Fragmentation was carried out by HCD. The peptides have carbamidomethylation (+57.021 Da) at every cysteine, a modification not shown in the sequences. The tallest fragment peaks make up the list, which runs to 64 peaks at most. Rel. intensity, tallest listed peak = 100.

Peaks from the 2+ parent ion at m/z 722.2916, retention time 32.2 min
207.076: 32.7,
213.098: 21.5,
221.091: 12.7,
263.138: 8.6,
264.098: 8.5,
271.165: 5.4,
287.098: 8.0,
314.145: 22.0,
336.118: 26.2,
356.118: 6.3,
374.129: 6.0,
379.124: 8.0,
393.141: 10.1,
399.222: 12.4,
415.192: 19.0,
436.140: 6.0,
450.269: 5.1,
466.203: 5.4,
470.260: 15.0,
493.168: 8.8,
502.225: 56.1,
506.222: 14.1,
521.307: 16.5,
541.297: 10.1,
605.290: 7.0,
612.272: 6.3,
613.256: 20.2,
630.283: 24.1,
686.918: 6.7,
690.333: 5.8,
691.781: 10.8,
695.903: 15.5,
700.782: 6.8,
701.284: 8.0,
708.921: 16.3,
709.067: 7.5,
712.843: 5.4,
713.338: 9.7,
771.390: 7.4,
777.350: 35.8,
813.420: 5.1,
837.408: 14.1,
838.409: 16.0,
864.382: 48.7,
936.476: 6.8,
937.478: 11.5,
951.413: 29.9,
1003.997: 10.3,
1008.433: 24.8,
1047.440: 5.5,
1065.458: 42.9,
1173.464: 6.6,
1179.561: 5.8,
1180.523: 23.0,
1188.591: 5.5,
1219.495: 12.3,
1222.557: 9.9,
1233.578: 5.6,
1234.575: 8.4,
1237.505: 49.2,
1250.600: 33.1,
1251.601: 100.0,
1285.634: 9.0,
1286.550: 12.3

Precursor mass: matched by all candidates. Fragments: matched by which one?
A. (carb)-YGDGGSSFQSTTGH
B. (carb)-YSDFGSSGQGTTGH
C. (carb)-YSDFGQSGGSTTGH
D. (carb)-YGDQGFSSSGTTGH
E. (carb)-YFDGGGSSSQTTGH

Answer A: (carb)-YGDGGSSFQSTTGH.

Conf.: 0.99
Ion assignments: 207.076 is b1, 213.098 is y2, 264.098 is b2, 287.098 is internal GDGG, 314.145 is y3, 379.124 is b3, 415.192 is y4, 436.140 is b4, 493.168 is b5, 502.225 is y5, 612.272 is y6-H2O, 613.256 is y6-NH3, 630.283 is y6, 777.350 is y7, 864.382 is y8, 951.413 is y9, 1008.433 is y10, 1047.440 is y11-H2O, 1065.458 is y11, 1219.495 is y13-H2O, 1237.505 is y13